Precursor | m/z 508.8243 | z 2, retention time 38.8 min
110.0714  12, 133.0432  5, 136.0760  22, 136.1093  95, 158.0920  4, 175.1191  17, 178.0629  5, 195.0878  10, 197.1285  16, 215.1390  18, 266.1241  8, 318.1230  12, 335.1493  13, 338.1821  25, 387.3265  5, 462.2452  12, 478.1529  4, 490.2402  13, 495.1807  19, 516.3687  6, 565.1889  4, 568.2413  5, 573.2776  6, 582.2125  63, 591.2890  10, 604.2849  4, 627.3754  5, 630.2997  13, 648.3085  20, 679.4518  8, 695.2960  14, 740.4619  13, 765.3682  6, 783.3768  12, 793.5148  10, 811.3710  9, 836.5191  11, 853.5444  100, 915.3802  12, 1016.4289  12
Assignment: [+32.0564]-MIIK[+32.0564]EYR, 0.45; or [+32.0564]-MLLK[+32.0564]EYR, 0.45
The sequence fits with Ile and with Leu.
Fragment assignments, assuming the first: Y immonium = 136.08, a1 = 136.11, y1-NH3 = 158.09, y1 = 175.12, y2 = 338.18, int(IIK[+32.0564]) = 387.33, int(IIK[+32.0564]E) = 516.37, y4 = 627.38, y5 = 740.46, y6-NH3 = 836.52, y6 = 853.54

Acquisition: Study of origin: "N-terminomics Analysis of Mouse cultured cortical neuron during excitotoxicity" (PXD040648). Sample organism: Mus musculus. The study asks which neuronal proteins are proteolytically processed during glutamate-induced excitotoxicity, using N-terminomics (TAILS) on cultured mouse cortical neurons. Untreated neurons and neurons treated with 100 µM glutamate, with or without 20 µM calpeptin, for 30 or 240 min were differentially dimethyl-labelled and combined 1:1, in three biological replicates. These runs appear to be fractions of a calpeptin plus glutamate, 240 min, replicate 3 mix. Recorded for this sample: strain: C57BL/6; material: primary cortical neurons (embryonic, 7 days in vitro); medium: neurobasal medium with B27; extract: N-terminal peptide enrichment (TAILS); fraction: fraction 2. For digestion, trypsin was used. The fragmentation method was HCD, and the measurements were made on LTQ Orbitrap.